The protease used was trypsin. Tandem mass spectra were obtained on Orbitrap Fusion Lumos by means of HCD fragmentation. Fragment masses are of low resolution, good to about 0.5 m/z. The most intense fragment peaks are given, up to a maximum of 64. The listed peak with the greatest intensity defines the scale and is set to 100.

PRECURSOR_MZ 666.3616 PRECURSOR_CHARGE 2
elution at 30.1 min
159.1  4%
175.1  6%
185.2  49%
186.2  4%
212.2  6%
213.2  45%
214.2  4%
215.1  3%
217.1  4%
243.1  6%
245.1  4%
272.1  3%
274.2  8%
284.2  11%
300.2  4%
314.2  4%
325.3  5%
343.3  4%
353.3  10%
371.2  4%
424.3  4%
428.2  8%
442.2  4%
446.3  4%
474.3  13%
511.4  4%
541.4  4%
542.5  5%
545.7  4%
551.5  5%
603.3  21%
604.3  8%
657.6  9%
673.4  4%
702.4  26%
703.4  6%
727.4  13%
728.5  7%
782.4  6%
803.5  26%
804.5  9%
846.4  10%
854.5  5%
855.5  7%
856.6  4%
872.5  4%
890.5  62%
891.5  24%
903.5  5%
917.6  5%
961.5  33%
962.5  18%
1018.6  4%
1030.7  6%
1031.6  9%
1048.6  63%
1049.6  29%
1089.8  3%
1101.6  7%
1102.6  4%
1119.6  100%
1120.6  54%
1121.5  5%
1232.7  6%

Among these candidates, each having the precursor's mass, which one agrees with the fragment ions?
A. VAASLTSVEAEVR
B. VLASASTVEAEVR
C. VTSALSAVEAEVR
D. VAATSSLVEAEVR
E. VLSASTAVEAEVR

B.

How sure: 99%
Peak labels: [(175.1, "y1"), (185.2, "a2"), (213.2, "b2"), (274.2, "y2"), (284.2, "b3"), (343.3, "a4"), (353.3, "b4-H2O"), (371.2, "b4"), (424.3, "b5-H2O"), (442.2, "b5"), (474.3, "y4"), (511.4, "b6-H2O"), (603.3, "y5"), (604.3, "y5 iso1"), (657.6, "precursor-H2O^2"), (702.4, "y6"), (703.4, "y6 iso1"), (803.5, "y7"), (804.5, "y7 iso1"), (872.5, "y8-H2O"), (890.5, "y8"), (891.5, "y8 iso1"), (961.5, "y9"), (962.5, "y9 iso1"), (1031.6, "y10-NH3"), (1048.6, "y10"), (1049.6, "y10 iso1"), (1101.6, "y11-H2O"), (1119.6, "y11"), (1120.6, "y11 iso1"), (1232.7, "y12")]